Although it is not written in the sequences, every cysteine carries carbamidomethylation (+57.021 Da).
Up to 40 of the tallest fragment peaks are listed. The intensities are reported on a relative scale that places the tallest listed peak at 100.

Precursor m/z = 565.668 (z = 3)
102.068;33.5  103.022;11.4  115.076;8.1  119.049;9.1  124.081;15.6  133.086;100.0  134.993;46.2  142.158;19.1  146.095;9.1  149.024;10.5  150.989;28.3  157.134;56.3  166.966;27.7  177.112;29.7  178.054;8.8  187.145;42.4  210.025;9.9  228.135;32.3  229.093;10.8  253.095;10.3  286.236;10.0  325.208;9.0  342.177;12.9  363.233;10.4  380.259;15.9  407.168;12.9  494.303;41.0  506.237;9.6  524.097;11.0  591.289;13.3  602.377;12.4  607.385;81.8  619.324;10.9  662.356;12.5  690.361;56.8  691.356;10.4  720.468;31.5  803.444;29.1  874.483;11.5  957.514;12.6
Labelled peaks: 380.259: y3 +NLK[Label:13C(6)] | 494.303: y4 +N | 607.385: y5 +L | 720.468: y6 +L | 591.289: b6 | 690.361: b7 +V | 803.444: b8 +L | 874.483: b9 +A | 363.233: y3-NH3 | 957.514: b10-H2O | 157.134: a2 | 342.177: internal LNN | 407.168: internal GPHD
Proposed sequence: AIGPHDVLATLLNNLK[Label:13C(6)]
ID confidence: secure
PTMs: a heavy SILAC label on K16
Matched intensity: 41%
Cleavages seen: 8 of 15
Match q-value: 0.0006
Organism: Mus musculus
Observed mass: 1693.982 Da
Order not fixed by the main ion series: A1-D6, N14-K16

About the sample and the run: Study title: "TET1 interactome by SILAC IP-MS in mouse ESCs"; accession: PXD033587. Organism of origin: Mus musculus. Experimental condition: material: embryonic stem cells; silac mix: Tet1 FLAG IP (light) vs empty vector IP (heavy). Protein digestion was performed with trypsin. Instrument: LTQ Orbitrap Velos (fragmentation by HCD).